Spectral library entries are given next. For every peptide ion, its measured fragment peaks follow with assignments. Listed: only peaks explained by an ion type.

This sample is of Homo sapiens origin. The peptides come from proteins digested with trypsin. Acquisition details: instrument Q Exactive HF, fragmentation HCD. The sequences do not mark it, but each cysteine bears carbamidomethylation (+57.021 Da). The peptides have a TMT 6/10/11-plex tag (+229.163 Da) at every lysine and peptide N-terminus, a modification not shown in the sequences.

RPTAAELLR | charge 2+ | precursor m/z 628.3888
112.087   14 "immonium R-NH3"
158.093   22 "y1-NH3"
175.119   95 "y1"
230.170   99 "cleaved tag"
271.177   11 "y2-NH3"
386.272   32 "b1"
401.287   25 "y3"
428.248   48 "b6^2+"
470.225   12 "int PTAAE"
484.790   18 "b7^2+"
583.310   9 "int PTAAEL"
619.875   75 "precursor-NH3^2+"
638.383   13 "b4-NH3"
709.419   14 "b5-NH3"
827.494   22 "a6"
838.462   34 "b6-NH3"
855.489   50 "b6"
870.505   100 "y8"
951.547   13 "b7-NH3"
968.573   16 "b7"
Est. probability: 98%